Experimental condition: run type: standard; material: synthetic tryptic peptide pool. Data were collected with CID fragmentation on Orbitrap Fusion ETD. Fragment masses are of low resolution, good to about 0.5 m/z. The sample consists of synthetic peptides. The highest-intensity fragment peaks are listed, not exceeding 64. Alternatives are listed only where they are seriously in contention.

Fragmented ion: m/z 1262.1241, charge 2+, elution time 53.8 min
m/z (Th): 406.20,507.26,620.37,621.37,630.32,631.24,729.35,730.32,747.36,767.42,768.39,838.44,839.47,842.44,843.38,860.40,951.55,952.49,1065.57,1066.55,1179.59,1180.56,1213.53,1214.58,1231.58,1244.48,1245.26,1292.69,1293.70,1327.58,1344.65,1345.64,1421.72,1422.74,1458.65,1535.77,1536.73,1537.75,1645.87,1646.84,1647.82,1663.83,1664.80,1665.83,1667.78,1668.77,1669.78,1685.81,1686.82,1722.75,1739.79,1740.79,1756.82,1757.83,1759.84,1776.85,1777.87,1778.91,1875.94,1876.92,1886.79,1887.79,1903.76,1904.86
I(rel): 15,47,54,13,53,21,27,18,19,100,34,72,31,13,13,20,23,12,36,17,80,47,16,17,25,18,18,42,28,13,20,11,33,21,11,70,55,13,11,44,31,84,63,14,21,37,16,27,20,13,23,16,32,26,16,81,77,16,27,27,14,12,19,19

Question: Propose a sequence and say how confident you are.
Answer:
1. EEQNFVIQNEINNLAFLTGDSK | confident, 99%

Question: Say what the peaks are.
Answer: 406.20 [y4], 507.26 [y5], 620.37 [y6], 767.42 [y7], 838.44 [y8], 951.55 [y9], 1065.57 [y10], 1179.59 [y11], 1292.69 [y12], 1421.72 [y13], 1535.77 [y14], 1663.83 [y15], 1776.85 [y16], 1875.94 [y17], 747.36 [b6], 860.40 [b7], 1231.58 [b10], 1344.65 [b11], 1458.65 [b12], 1685.81 [b14], 1756.82 [b15], 1645.87 [y15-H2O], 1646.84 [y15-NH3], 1759.84 [y16-NH3], 630.32 [b5-H2O], 729.35 [b6-H2O], 842.44 [b7-H2O], 843.38 [b7-NH3], 1213.53 [b10-H2O], 1214.58 [b10-NH3], 1327.58 [b11-NH3], 1667.78 [b14-H2O], 1668.77 [b14-NH3], 1739.79 [b15-NH3], 1886.79 [b16-NH3], 621.37 [y6 13C], 768.39 [y7 13C], 839.47 [y8 13C], 952.49 [y9 13C], 1066.55 [y10 13C], 1180.56 [y11 13C], 1293.70 [y12 13C], 1345.64 [b11 13C], 1422.74 [y13 13C], 1536.73 [y14 13C], 1647.82 [y15-NH3 13C], 1664.80 [y15 13C], 1669.78 [b14-NH3 13C], 1686.82 [b14 13C], 1740.79 [b15-NH3 13C], 1757.83 [b15 13C], 1777.87 [y16 13C], 1876.92 [y17 13C], 1887.79 [b16-NH3 13C]

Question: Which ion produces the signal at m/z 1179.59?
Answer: That peak, m/z 1179.59, is y11: the last 11 residues (NNLAFLTGDSK), charge 1+.

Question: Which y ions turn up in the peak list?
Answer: y4, y5, y6, y7, y8, y9, y10, y11, y12, y13, y14, y15, y16 and y17.

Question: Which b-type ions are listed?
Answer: b6, b7, b10, b11, b12, b14 and b15.